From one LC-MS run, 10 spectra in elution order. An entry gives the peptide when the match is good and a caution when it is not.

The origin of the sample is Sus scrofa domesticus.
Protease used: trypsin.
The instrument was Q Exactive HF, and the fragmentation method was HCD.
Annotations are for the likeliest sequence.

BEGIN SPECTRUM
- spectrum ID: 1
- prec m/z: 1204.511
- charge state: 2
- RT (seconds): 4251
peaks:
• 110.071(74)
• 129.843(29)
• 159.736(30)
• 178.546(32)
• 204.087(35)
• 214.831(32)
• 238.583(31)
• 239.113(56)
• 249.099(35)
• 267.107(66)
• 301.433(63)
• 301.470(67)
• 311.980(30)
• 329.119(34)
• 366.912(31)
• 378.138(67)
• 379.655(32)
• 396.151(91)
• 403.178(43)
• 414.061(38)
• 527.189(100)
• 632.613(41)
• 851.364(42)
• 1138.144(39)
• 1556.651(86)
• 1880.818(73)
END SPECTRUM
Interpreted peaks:
  110.07 immonium H
  239.11 a2
  249.10 b2-H2O
  267.11 b2
  378.14 b3-H2O
  396.15 b3
  527.19 b4
  851.36 b7
  1556.65 y14
  1880.82 y17
Top candidate: HEEMPINPGVGQC[Carbamidomethyl]C[Carbamidomethyl]TSSYANR selected as M+1
Reliability: weak, 60%
Close rivals: nothing close
Neutral mass: 2407.007 Da (M+1 peak)

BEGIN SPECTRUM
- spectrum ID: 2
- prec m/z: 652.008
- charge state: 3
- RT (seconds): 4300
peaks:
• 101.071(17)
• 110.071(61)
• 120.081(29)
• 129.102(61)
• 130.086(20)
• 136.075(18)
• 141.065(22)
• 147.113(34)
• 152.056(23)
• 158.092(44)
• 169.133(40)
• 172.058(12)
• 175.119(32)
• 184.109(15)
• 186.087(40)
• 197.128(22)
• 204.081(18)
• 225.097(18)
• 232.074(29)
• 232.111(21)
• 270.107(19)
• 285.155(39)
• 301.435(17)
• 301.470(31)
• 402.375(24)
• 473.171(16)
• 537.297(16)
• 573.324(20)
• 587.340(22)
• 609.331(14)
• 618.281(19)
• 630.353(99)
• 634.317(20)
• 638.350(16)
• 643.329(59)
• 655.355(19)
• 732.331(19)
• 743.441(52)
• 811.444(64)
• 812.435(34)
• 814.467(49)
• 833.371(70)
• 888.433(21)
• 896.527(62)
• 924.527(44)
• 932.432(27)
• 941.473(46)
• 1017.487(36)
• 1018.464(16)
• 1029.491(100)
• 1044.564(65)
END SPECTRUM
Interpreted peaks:
  101.07 a1
  158.09 y1-NH3
  175.12 y1
  285.16 internal QVG
  618.28 y5
  655.36 b5
  732.33 y6
  811.44 b7
  833.37 y7
  896.53 a8
  924.53 b8
  932.43 y8
  1029.49 y9
Top candidate: QRELQVGIPVTNEEGQR selected as M+1
Reliability: very strong, 99%
Close rivals: nothing close
Calculated mass: 1952.0076 Da
Explained intensity: 32%
Cleavages seen: 8 of 16
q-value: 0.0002
Neutral mass: 1953.002 Da (M+1 peak)

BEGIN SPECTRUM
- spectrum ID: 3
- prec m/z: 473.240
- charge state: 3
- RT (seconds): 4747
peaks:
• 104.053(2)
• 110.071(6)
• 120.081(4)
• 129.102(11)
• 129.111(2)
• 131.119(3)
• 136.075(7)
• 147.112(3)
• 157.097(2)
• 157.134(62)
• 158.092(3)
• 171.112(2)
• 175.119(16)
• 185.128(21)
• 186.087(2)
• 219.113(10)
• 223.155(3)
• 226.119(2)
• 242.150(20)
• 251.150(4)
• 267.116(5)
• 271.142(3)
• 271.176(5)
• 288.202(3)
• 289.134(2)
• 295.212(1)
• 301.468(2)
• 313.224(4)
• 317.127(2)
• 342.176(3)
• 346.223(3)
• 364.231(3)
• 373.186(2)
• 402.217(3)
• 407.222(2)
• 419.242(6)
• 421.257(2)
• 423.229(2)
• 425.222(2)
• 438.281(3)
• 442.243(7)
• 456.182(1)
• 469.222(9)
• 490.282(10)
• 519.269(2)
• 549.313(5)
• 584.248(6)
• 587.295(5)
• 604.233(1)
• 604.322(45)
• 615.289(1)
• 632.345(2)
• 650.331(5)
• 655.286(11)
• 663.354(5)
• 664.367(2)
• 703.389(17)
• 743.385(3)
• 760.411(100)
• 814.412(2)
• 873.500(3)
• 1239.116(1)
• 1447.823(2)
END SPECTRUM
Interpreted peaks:
  104.05 immonium M
  110.07 immonium H
  129.11 immonium R
  136.08 immonium Y
  158.09 y1-NH3
  175.12 y1
  223.16 a2
  251.15 b2
  289.13 y2-NH3
  346.22 b3-H2O
  364.23 b3
  421.26 b4
  469.22 y3
  549.31 b5
  584.25 y4
  655.29 y5
  663.35 b6
Top candidate: HILGQNVADYMR selected as M+1
Reliability: very strong, 99%
Close rivals: nothing close
Calculated mass: 1415.6980 Da
Explained intensity: 18%
Cleavages seen: 9 of 11
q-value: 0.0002
Neutral mass: 1416.698 Da (M+1 peak)

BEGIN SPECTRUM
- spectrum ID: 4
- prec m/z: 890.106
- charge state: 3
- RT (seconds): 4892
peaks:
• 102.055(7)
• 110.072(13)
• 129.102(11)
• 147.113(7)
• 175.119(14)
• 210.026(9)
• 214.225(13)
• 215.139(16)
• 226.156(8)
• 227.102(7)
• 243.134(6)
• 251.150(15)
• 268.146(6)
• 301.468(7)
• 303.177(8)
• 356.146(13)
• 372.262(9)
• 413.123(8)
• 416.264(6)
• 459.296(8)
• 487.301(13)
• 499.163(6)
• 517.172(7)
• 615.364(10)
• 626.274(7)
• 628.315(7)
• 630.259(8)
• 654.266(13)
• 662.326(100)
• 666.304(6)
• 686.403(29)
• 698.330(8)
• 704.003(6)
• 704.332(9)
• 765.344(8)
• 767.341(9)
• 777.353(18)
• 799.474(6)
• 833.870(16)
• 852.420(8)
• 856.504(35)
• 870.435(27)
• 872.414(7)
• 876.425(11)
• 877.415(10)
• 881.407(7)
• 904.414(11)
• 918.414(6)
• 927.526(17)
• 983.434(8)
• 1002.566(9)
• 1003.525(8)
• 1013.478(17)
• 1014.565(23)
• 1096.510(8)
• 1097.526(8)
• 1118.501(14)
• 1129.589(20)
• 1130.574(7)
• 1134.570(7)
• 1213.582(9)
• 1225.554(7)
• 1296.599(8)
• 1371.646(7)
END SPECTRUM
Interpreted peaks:
  102.06 immonium E
  175.12 y1
  215.14 a2
  243.13 b2
  303.18 y2
  356.15 internal PEE
  416.26 y3
  487.30 y4
  615.36 y5
  686.40 y6
  799.47 y7
  852.42 b8-H2O
  856.50 y8
  870.44 b8
  927.53 y9
  1014.57 y10
  1096.51 b10
  1129.59 y11
  1225.55 b11
  1296.60 b12
Top candidate: LEPSRDATPEEAGGQDSAGLAQALQR selected as M+1
Reliability: strong, 95%
Close rivals: nothing close
Calculated mass: 2666.2896 Da
Explained intensity: 36%
Cleavages seen: 16 of 25
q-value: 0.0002
Neutral mass: 2667.296 Da (M+1 peak)

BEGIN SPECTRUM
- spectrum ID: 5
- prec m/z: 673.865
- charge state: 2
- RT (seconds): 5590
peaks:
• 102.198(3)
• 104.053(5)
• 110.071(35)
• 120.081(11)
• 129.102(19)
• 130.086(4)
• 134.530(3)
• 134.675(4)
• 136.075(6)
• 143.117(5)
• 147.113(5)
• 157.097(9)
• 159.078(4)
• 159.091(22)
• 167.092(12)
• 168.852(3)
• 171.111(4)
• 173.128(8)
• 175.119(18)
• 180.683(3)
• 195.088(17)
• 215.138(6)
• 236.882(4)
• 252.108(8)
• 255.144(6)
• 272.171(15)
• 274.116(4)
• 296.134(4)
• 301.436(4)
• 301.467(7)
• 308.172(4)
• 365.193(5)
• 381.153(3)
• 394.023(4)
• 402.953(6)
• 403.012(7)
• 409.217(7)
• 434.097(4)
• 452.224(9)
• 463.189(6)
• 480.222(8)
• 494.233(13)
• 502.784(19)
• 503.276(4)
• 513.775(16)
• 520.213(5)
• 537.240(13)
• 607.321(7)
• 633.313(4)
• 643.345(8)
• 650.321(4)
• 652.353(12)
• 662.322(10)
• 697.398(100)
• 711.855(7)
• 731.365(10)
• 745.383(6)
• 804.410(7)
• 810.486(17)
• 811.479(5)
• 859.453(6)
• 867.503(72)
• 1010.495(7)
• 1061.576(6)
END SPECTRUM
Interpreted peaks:
  110.07 immonium H
  129.10 a1
  143.12 internal GL-CO
  157.10 b1
  167.09 internal GH-CO
  171.11 internal GL
  175.12 y1
  195.09 internal GH
  252.11 internal GHG
  255.14 y2-NH3
  272.17 y2
  308.17 internal HGL
  365.19 internal GHGL
  381.15 internal EGHG
  452.22 a4
  480.22 b4
  502.78 y9(2+)
  537.24 b5
  650.32 b6
  697.40 y6
  810.49 y7
  867.50 y8
  1061.58 y10
Top candidate: [Carbamyl]-LEGHGLPTNLPR
Reliability: strong, 90%
Close rivals: nothing close
Calculated mass: 1345.7102 Da
Explained intensity: 60%
Cleavages seen: 8 of 11
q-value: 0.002
Neutral mass: 1345.715 Da

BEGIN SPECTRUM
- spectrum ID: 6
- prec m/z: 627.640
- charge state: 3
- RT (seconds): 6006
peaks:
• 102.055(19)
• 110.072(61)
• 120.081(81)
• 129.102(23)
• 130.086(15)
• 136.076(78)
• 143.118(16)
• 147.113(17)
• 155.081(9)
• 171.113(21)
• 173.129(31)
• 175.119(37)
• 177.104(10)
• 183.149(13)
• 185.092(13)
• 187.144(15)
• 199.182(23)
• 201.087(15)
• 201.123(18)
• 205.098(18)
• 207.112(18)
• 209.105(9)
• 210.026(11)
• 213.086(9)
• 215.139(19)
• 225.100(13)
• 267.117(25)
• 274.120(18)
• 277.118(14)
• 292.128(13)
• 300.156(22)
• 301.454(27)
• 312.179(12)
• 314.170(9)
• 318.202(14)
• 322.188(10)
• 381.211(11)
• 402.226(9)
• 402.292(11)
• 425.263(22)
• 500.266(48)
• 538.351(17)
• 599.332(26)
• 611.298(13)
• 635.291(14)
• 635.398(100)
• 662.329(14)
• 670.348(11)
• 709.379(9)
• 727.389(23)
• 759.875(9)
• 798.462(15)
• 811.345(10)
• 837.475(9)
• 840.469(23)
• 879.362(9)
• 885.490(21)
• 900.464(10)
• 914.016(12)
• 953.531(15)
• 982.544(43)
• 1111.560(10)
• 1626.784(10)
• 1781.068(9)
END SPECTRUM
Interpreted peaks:
  102.06 immonium E
  110.07 immonium H
  120.08 immonium F
  136.08 immonium Y
  175.12 y1
  177.10 a2
  185.09 internal PS
  201.09 internal EA
  205.10 b2
  274.12 b3-H2O
  277.12 internal FE
  292.13 b3
  312.18 y2
  318.20 y5(2+)
  425.26 y3
  538.35 y4
  635.40 y5
  798.46 y6
  879.36 b8-H2O
  885.49 y7
  982.54 y8
Top candidate: FGSFEEAEPSYPILHR selected as M+2
Reliability: very strong, 99%
Close rivals: nothing close
Calculated mass: 1877.8948 Da
Explained intensity: 48%
Cleavages seen: 10 of 15
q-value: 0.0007
Neutral mass: 1879.898 Da (M+2 peak)

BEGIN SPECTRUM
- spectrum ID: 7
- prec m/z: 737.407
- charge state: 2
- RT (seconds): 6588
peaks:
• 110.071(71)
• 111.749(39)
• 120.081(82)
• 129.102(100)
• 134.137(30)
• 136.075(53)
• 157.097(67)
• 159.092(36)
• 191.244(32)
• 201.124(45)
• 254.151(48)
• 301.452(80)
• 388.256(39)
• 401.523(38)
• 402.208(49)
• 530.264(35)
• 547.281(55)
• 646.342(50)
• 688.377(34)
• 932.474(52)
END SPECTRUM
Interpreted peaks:
  129.10 a2
  157.10 b2
  530.26 y5-NH3
  547.28 y5
  646.34 y6
  932.47 y9
Top candidate: GVLSAITNAVQNTGK selected as M+1
Reliability: strong, 90%
Close rivals: nothing close
Calculated mass: 1471.7995 Da
Explained intensity: 35%
Cleavages seen: 4 of 14
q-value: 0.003
Neutral mass: 1472.799 Da (M+1 peak)

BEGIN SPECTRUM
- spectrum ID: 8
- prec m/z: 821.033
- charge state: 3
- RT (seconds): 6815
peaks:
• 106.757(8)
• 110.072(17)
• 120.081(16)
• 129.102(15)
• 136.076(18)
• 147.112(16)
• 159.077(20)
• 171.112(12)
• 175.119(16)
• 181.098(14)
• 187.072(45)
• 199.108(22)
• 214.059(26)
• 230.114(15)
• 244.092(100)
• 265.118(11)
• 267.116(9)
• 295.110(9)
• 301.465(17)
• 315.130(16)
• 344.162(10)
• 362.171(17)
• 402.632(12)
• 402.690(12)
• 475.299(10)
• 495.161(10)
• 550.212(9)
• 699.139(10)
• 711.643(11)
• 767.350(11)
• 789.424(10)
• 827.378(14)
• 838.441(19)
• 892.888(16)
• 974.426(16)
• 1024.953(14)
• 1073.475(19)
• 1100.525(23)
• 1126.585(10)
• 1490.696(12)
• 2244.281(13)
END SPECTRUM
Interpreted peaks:
  120.08 immonium F
  129.10 y1-H2O
  136.08 immonium Y
  147.11 y1
  159.08 a2
  171.11 internal PT-CO
  181.10 internal PT-H2O
  187.07 b2
  199.11 internal PT
  244.09 b3
  265.12 internal TY
  267.12 internal YM-CO
  295.11 internal YM
  315.13 b4
  344.16 internal PTY-H2O
  362.17 internal PTY
  767.35 y7
  827.38 y13(2+)
  892.89 y14(2+)
  974.43 y15(2+)
  1024.95 y16(2+)
  1073.48 y17(2+)
  1490.70 y12
Top candidate: DAGAPTYMYEFQYRPSFSSDK selected as M+1
Reliability: very strong, 99%
Close rivals: nothing close
Calculated mass: 2459.0740 Da
Explained intensity: 65%
Cleavages seen: 10 of 20
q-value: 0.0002
Neutral mass: 2460.077 Da (M+1 peak)

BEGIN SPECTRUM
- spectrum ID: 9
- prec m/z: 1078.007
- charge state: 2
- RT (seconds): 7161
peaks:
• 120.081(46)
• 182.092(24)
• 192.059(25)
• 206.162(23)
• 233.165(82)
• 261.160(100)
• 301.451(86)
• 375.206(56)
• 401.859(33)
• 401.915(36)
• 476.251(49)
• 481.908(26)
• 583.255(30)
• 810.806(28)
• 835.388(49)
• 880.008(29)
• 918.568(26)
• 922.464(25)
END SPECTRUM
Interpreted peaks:
  120.08 immonium F
  233.17 a2
  261.16 b2
  375.21 y3
  476.25 y4
  835.39 y7
Top candidate: LFLDETQTEEITEETPMK selected as M+1
Reliability: weak, 50%
Close rivals: LFLDETQ[Deamidated]TEEITEETPMK, very weak, 10%
Neutral mass: 2153.999 Da (M+1 peak)

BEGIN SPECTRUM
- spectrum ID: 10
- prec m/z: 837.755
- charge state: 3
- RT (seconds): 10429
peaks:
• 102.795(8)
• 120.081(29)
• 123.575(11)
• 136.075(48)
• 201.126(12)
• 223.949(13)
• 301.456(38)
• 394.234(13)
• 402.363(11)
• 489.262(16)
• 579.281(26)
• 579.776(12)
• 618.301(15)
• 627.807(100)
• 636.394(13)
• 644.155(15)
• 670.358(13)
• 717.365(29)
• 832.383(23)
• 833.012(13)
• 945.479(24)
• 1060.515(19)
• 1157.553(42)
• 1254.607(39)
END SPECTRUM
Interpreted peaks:
  120.08 immonium F
  136.08 immonium Y
  201.13 b2
  489.26 y3
  579.28 y9(2+)
  618.30 y4
  627.81 y10(2+)
  670.36 b6-H2O
  717.37 y5
  832.38 y6
  945.48 y7
  1060.52 y8
  1157.55 y9
  1254.61 y10
Top candidate: VTLTC[Carbamidomethyl]LVTGFYPPDIDVEWQR selected as M+2
Reliability: moderate, 70%
Close rivals: LSVTC[Carbamidomethyl]LITGFYPPDIDVEWQR selected as M+2, very weak, 20%
Neutral mass: 2510.243 Da (M+2 peak)